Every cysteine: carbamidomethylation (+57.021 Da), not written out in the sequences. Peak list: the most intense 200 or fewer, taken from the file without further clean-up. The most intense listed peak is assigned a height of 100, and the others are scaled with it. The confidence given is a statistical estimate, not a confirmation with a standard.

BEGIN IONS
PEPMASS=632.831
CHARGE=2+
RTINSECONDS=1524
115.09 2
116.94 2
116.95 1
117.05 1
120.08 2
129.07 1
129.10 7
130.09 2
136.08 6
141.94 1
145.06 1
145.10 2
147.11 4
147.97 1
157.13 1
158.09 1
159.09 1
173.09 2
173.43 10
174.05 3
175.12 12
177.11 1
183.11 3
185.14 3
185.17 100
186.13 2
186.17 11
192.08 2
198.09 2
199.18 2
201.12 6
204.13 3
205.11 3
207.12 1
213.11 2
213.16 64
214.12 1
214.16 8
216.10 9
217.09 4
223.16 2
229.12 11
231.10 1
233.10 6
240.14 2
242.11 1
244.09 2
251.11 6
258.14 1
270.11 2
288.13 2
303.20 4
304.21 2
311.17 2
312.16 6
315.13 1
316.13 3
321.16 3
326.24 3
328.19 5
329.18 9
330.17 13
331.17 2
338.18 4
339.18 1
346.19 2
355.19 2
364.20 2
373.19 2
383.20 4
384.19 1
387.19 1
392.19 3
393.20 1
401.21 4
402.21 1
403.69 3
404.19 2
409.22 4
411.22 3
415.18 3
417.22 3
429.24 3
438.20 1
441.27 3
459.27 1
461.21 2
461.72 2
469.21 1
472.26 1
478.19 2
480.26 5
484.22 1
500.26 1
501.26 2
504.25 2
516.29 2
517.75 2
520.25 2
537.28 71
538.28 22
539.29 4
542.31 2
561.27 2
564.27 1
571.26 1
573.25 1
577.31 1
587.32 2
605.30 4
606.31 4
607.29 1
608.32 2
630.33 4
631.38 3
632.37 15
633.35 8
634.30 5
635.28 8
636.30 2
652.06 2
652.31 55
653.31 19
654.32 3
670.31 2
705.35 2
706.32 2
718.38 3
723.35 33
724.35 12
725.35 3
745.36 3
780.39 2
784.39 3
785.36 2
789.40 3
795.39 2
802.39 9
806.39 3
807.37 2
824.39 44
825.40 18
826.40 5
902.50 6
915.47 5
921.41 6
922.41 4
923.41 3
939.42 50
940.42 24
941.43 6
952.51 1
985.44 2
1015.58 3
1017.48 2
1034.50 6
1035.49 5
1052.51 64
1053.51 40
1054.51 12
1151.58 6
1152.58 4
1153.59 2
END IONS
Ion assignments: 129.07 is internal GA, 136.08 is imm. Y, 145.10 is internal TA-CO, 158.09 is y1-NH3, 173.09 is internal TA, 175.12 is y1, 185.17 is a2, 186.17 is a2+i, 201.12 is internal LD-CO, 213.16 is b2, 214.16 is b2+i, 229.12 is internal LD, 244.09 is internal AN(+0.98)G, 321.16 is y2-NH3, 326.24 is b3, 328.19 is internal VLD, 338.18 is y2, 392.19 is y3-NH3, 393.20 is y3-NH3+i, 401.21 is internal LDTA, 402.21 is internal LDTA+i, 403.69 is y8-H2O²⁺, 404.19 is y8-H2O²⁺+i, 409.22 is y3, 429.24 is internal VLDT, 441.27 is b4, 461.21 is y9-H2O²⁺, 480.26 is y4, 517.75 is y10-H2O²⁺, 520.25 is y5-NH3, 537.28 is y5, 538.28 is y5+i, 635.28 is y6-NH3, 652.31 is y6, 653.31 is y6+i, 654.32 is y6+2i, 706.32 is y7-NH3, 723.35 is y7, 724.35 is y7+i, 725.35 is y7+2i, 806.39 is y8-H2O, 807.37 is y8-NH3, 824.39 is y8, 825.40 is y8+i, 826.40 is y8+2i, 921.41 is y9-H2O, 922.41 is y9-H2O+i, 923.41 is y9-H2O+2i, 939.42 is y9, 940.42 is y9+i, 941.43 is y9+2i, 1034.50 is y10-H2O, 1052.51 is y10, 1053.51 is y10+i, 1054.51 is y10+2i, 1151.58 is y11, 1152.58 is y11+i, 1153.59 is y11+2i
Best candidate: IVLDTAN(+0.98)GAAYR (prob. 99%)
Molecular formula: C55H89N15O19 | Theoretical neutral mass: 1263.6459 Da | Matched intensity: 73% | Bonds covered: 11 of 11 | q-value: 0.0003 | Observed mass: 1263.647 Da

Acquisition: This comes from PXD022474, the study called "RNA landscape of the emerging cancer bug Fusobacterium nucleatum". Source species: Fusobacterium nucleatum subsp. nucleatum ATCC 23726. enzyme=trypsin. Measured on Orbitrap Fusion (HCD).